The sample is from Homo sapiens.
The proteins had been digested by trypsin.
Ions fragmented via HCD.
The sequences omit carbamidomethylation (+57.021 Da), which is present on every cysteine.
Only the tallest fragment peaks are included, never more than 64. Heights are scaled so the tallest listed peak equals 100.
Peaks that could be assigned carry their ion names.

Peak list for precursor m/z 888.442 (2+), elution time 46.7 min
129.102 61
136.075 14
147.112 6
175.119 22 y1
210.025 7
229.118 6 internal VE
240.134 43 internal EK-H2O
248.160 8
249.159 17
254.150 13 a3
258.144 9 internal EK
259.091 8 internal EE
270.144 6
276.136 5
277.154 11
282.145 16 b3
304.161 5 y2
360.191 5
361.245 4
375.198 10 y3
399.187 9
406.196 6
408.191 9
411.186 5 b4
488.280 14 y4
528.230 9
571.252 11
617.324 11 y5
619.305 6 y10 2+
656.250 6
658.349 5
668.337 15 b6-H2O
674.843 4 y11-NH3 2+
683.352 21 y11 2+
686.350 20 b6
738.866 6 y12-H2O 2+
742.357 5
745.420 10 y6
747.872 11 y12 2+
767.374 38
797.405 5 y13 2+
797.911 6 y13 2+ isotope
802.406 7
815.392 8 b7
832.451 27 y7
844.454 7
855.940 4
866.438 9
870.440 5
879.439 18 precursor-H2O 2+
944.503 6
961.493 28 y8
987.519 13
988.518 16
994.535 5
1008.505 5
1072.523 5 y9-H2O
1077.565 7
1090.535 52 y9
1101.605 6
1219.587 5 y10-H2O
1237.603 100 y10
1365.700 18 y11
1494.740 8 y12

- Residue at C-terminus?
  R = arginine.

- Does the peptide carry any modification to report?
  Yes, this peptide carries cyclisation to pyroglutamate on the N-terminus.

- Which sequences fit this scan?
  [-17.0265]-QAVEKFEESKELAER 0.99

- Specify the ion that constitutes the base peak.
  Ion: y10. m/z: 1237.603. Corresponds to the last 10 residues (FEESKELAER), charge 1+.